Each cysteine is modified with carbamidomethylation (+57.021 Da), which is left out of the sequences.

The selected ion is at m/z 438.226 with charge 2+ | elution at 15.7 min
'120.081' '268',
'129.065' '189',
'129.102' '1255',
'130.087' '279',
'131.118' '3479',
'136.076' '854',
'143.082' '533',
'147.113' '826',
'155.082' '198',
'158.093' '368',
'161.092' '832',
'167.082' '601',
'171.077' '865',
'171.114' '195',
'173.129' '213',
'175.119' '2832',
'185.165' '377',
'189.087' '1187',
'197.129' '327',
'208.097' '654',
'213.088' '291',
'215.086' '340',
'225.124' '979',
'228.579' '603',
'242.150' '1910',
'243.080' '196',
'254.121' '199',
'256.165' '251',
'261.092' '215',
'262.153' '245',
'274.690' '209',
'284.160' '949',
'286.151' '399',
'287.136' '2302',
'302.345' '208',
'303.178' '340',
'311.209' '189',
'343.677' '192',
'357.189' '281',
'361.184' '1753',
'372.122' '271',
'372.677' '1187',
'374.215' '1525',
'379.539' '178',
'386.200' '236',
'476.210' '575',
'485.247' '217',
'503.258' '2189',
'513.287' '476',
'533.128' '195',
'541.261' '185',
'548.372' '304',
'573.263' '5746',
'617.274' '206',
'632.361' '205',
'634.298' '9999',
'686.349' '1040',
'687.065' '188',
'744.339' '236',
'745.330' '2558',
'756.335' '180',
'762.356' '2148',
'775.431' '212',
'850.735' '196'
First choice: LQMEAQR
Confidence: secure, 99%
Mods: none | Elemental formula: C35H62N12O12S | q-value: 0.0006 | From protein: A-kinase anchor protein 9 (AKAP9, Q99996) | Residues: 1111-1117 | Species: Homo sapiens | Observed mass: 874.437 Da | Order not fixed by the main ion series: none
Annotated peaks:
m/z 158.093: y1-NH3
m/z 175.119: y1
m/z 225.124: b2-NH3
m/z 242.150: b2
m/z 243.080: internal ME-H2O
m/z 261.092: internal ME
m/z 286.151: y2-NH3
m/z 303.178: y2
m/z 357.189: y3-NH3
m/z 372.677: y6-H2O^2
m/z 374.215: y3
m/z 485.247: y4-H2O
m/z 503.258: y4
m/z 617.274: y5-NH3
m/z 634.298: y5
m/z 744.339: y6-H2O
m/z 745.330: y6-NH3
m/z 762.356: y6

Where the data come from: The sample material stems from Homo sapiens. Experimental condition: material: stress granule immunoprecipitate; genotype: FUS P525L; treatment: anti-GFP pull-down (GFP-G3BP1); stress: sodium arsenite 0.5 mM. Protease: trypsin. Mass spectrometer: Orbitrap Exploris 480. Fragmentation method: HCD.